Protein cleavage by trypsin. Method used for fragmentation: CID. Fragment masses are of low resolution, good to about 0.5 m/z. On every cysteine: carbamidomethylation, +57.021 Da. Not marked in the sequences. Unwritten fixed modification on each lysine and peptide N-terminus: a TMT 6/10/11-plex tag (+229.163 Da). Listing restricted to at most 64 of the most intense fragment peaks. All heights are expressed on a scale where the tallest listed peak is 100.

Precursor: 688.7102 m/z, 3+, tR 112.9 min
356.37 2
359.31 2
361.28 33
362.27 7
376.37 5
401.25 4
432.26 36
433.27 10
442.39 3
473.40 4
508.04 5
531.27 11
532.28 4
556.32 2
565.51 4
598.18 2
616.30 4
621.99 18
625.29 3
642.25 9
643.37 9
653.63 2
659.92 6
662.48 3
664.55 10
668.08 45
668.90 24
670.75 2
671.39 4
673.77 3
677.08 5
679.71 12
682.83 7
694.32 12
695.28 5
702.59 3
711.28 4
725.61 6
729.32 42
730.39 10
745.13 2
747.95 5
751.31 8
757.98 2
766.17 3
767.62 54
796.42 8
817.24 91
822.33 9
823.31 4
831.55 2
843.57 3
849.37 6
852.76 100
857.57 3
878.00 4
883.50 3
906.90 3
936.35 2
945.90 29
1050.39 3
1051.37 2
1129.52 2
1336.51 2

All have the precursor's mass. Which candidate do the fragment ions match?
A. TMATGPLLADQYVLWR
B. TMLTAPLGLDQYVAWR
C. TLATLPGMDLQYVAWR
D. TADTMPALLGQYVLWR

Choose C, TLATLPGMDLQYVAWR. The b and y ion matches total 4 for A, 8 for B, 11 for C and 3 for D.

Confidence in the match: 0.99
Explained peaks:
| m/z | ion |
|---|---|
| 361.28 | y2+ |
| 432.26 | y3+ |
| 531.27 | y4+ |
| 694.32 | y5+ |
| 822.33 | y6+ |
| 1050.39 | y8+ |
| 668.08 | y11++ |
| 616.30 | b4+ |
| 729.32 | b5+ |
| 883.50 | b7+ |
| 1129.52 | b9+ |
| 565.51 | b9++ |
| 621.99 | b10++ |
| 767.62 | b12++ |
| 817.24 | b13++ |
| 852.76 | b14++ |
| 945.90 | b15++ |
| 362.27 | y2+ M+1 |
| 433.27 | y3+ M+1 |
| 532.28 | y4+ M+1 |
| 695.28 | y5+ M+1 |
| 730.39 | b5+ M+1 |
| 823.31 | y6+ M+1 |
| 1051.37 | y8+ M+1 |